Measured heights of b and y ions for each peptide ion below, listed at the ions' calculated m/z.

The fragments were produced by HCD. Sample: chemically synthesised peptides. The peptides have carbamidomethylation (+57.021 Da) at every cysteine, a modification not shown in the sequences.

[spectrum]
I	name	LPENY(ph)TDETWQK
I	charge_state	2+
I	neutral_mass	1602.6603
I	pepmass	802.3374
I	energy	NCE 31
Mass,Abundance,Annotation
147.113,0.17,y1
211.144,0.04,b2
275.171,0.15,y2
461.251,0.12,y3
562.298,0.15,y4
691.341,0.09,y5
697.259,0.04,b5
745.795,1.00,y11(2+)
806.368,0.08,y6
907.416,0.13,y7
913.334,0.03,b7
1042.376,0.03,b8
1143.424,0.03,b9
1150.445,0.04,y8
1264.488,0.19,y9
1393.531,0.03,y10

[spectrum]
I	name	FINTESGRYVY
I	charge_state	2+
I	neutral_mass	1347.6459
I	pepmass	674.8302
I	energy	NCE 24
Mass,Abundance,Annotation
182.081,0.17,y1
261.160,0.35,b2
281.150,0.08,y2
375.203,0.20,b3
444.213,0.02,y3
453.227,0.05,b8(2+)
476.250,0.08,b4
534.759,0.40,b9(2+)
544.754,0.09,y9(2+)
584.293,0.30,b10(2+)
600.314,0.02,y4
601.296,0.02,y10(2+)
605.293,0.09,b5
657.336,0.17,y5
692.325,0.03,b6
744.367,0.47,y6
873.410,0.32,y7
905.448,0.07,b8
974.458,0.33,y8
1068.511,0.28,b9
1088.501,1.00,y9
1167.579,0.20,b10
1201.585,0.03,y10

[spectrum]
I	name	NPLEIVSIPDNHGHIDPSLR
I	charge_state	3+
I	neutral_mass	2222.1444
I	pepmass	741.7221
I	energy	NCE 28
Mass,Abundance,Annotation
175.119,0.07,y1
212.103,0.16,b2
325.187,0.27,b3
454.230,0.37,b4
472.288,1.00,y4
516.273,0.03,y9(2+)
567.314,0.16,b5
573.294,0.10,y10(2+)
587.315,0.06,y5
666.382,0.07,b6
679.334,0.81,y12(2+)
700.399,0.04,y6
735.876,0.17,y13(2+)
753.414,0.02,b7
779.392,0.40,y14(2+)
828.926,0.45,y15(2+)
837.458,0.05,y7
876.439,0.03,b16(2+)
885.468,0.31,y16(2+)
894.479,0.10,y8
949.990,0.20,y17(2+)
1006.532,0.05,y18(2+)
1031.538,0.03,y9
1145.581,0.03,y10
1260.608,0.01,y11
1357.661,0.21,y12
1557.777,0.02,y14

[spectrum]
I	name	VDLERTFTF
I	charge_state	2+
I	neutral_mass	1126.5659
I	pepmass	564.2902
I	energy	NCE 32
Mass,Abundance,Annotation
166.086,0.98,y1
215.103,0.71,b2
267.134,0.64,y2
328.187,0.06,b3
357.693,0.03,b6(2+)
414.202,0.01,y3
431.227,0.02,b7(2+)
457.229,0.03,b4
481.751,0.03,b8(2+)
613.330,0.12,b5
671.351,0.26,y5
714.378,0.19,b6
800.394,0.47,y6
861.446,0.41,b7
913.478,1.00,y7
962.494,0.24,b8
1028.505,0.87,y8

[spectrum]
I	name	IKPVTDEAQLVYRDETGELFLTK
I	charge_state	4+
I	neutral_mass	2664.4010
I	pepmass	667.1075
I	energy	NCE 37
Mass,Abundance,Annotation
147.113,0.45,y1
242.186,0.23,b2
248.160,1.00,y2
327.695,0.03,b6(2+)
361.245,0.41,y3
392.216,0.05,b7(2+)
427.735,0.07,b8(2+)
438.307,0.03,b4
491.764,0.03,b9(2+)
508.313,0.36,y4
621.397,0.20,y5
654.382,0.10,b6
654.843,0.06,y11(2+)
671.349,0.04,y17(3+)
736.375,0.47,y12(2+)
743.374,0.02,y19(3+)
750.440,0.04,y6
776.397,0.06,y20(3+)
783.425,0.22,b7
785.909,0.61,y13(2+)
807.461,0.14,y7
842.451,0.58,y14(2+)
854.462,0.19,b8
906.481,0.16,y15(2+)
908.509,0.06,y8
941.999,0.07,y16(2+)
958.492,0.02,b17(2+)
982.520,0.21,b9
1006.520,0.02,y17(2+)
1037.551,0.03,y9
1095.604,0.06,b10
1114.558,0.10,y19(2+)
1152.578,0.03,y10
1164.092,0.03,y20(2+)
1276.666,0.02,y22(2+)
1471.743,0.02,y12

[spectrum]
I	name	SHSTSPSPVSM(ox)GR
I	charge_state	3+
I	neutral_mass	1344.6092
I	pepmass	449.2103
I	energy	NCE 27
Mass,Abundance,Annotation
225.098,0.18,b2
232.140,0.03,y2
233.608,0.03,y4(2+)
299.135,0.12,b6(2+)
312.130,0.06,b3
331.668,1.00,y6(2+)
342.651,0.07,b7(2+)
375.184,0.02,y7(2+)
379.176,0.05,y3
391.177,0.08,b8(2+)
413.178,0.05,b4
423.711,0.02,y8(2+)
440.712,0.01,b9(2+)
466.208,0.75,y4
500.210,0.58,b5
565.276,0.31,y5
597.263,0.02,b6
662.329,0.77,y6
684.295,0.33,b7
749.361,0.06,y7

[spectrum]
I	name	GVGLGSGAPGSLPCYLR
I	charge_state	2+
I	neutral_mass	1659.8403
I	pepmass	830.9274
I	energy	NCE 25
Mass,Abundance,Annotation
157.097,0.01,b2
175.119,0.03,y1
214.119,0.08,b3
288.203,0.02,y2
327.203,0.04,b4
384.224,0.03,b5
451.266,0.01,y3
471.256,0.03,b6
528.278,0.02,b7
531.774,0.09,y9(2+)
567.292,0.01,y10(2+)
599.315,0.22,b8
667.830,0.03,y13(2+)
696.367,0.01,b9
708.350,0.26,y5
724.372,0.03,y14(2+)
752.882,0.07,y15(2+)
753.389,0.05,b10
821.434,0.05,y6
840.421,0.02,b11
908.466,0.02,y7
953.505,0.06,b12
965.487,0.03,y8
1062.540,1.00,y9
1133.577,0.06,y10
1190.599,0.12,y11
1277.631,0.07,y12
1334.652,0.14,y13

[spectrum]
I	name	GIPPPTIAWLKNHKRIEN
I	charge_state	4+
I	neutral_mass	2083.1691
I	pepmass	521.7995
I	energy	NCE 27
Mass,Abundance,Annotation
133.061,0.04,y1
171.113,0.09,b2
446.586,0.03,y10(3+)
470.265,0.03,y11(3+)
519.794,0.03,y8(2+)
573.993,0.14,y14(3+)
576.336,0.05,y9(2+)
606.344,0.44,y15(3+)
638.695,1.00,y16(3+)
669.375,0.08,y10(2+)
704.894,0.04,y11(2+)
860.486,0.09,y14(2+)
909.013,0.03,y15(2+)

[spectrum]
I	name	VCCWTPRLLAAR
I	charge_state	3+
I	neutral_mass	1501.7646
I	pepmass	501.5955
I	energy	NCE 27
Mass,Abundance,Annotation
175.119,0.02,y1
260.106,0.11,b2
398.761,0.07,y7(2+)
420.137,0.02,b3
449.285,0.09,y8(2+)
542.325,0.19,y9(2+)
622.340,1.00,y10(2+)
702.355,0.67,y11(2+)

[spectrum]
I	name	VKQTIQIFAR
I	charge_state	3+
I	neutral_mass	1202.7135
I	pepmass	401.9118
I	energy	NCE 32
Mass,Abundance,Annotation
175.119,0.50,y1
228.171,0.12,b2
246.156,0.30,y2
285.684,0.02,b5(2+)
349.713,0.01,b6(2+)
356.229,0.08,b3
393.224,1.00,y3
457.277,0.25,b4
506.309,0.85,y4
552.830,0.02,y9(2+)
570.361,0.08,b5
634.367,0.55,y5
698.420,0.05,b6
747.451,0.03,y6
848.499,0.07,y7
976.557,0.03,y8

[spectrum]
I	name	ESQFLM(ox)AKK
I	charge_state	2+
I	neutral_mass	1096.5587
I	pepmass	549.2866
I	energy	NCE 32
Mass,Abundance,Annotation
147.113,0.68,y1
217.082,0.14,b2
275.208,0.28,y2
303.686,0.03,y5(2+)
345.140,0.16,b3
346.245,0.40,y3
377.220,0.06,y6(2+)
441.249,0.13,y7(2+)
484.765,0.41,y8(2+)
492.209,0.07,b4
493.280,0.64,y4
605.293,0.04,b5
606.364,0.81,y5
752.328,0.01,b6
753.433,1.00,y6
823.365,0.02,b7
881.491,0.17,y7
951.460,0.04,b8
968.523,0.05,y8

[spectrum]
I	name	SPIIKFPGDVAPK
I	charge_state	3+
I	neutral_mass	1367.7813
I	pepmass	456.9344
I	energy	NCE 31
Mass,Abundance,Annotation
147.113,0.15,y1
185.092,0.46,b2
244.166,0.66,y2
298.176,0.23,b3
315.203,0.22,y3
342.190,0.62,y7(2+)
343.715,0.03,b6(2+)
411.260,0.09,b4
414.271,0.24,y4
415.724,0.08,y8(2+)
478.266,0.03,b9(2+)
479.771,0.45,y9(2+)
527.800,0.03,b10(2+)
529.298,0.08,y5
536.313,0.38,y10(2+)
539.355,0.03,b5
586.320,0.26,y6
592.856,0.32,y11(2+)
641.382,0.09,y12(2+)
683.372,1.00,y7
686.424,0.09,b6
830.441,0.51,y8
955.525,0.03,b9
958.536,0.19,y9
1071.620,0.01,y10

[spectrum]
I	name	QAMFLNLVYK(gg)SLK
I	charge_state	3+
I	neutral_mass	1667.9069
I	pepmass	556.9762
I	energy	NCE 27
Mass,Abundance,Annotation
147.113,0.05,y1
200.103,0.02,b2
260.197,0.02,y2
331.143,0.02,b3
347.229,0.09,y3
376.719,0.11,y5(2+)
426.253,0.08,y6(2+)
478.212,0.05,b4
482.795,0.03,y7(2+)
539.816,0.04,y8(2+)
589.367,0.16,y4
591.296,0.04,b5
596.358,0.08,y9(2+)
669.893,0.09,y10(2+)
705.339,0.22,b6
735.413,0.04,y11(2+)
752.430,1.00,y5
770.931,0.01,y12(2+)
818.423,0.11,b7
851.499,0.37,y6
917.491,0.01,b8
964.583,0.09,y7
1078.625,0.05,y8
1191.710,0.01,y9